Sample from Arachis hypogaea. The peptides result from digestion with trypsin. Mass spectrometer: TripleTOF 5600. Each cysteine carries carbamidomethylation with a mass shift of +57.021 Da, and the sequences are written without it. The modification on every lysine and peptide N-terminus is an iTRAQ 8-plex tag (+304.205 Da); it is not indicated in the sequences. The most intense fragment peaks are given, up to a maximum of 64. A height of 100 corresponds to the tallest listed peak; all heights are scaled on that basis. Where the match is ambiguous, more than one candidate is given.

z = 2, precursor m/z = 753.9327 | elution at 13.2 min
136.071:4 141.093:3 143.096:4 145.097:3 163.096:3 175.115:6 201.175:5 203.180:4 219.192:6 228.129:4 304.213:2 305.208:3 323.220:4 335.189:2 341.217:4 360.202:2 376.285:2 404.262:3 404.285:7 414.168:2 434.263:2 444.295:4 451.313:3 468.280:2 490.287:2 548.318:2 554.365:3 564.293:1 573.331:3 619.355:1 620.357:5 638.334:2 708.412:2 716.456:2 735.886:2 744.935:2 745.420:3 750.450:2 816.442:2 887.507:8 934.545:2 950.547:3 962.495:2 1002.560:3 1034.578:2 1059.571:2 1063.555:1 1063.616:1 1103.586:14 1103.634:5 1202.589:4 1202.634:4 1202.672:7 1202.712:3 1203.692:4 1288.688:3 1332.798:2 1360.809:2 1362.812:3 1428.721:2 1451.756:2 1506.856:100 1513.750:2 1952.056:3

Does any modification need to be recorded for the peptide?
Negative.

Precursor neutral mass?
1505.851 Da, which is the difference m/z − 1.00728 multiplied by 2.

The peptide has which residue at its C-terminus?
Residue: arginine (R).

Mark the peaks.
175.115 y1
444.295 y4
573.331 y5
887.507 y8
1103.586 y10
404.285 b1
620.357 b3
1063.555 b7
376.285 a1
745.420 precursor-17(2+)
1506.856 precursor

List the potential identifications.
VTDSQVEVAVR (prob. 0.99)

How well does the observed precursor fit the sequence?
The calculated m/z is 753.9251, so the error is +10.1 ppm.

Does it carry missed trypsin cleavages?
No missed sites.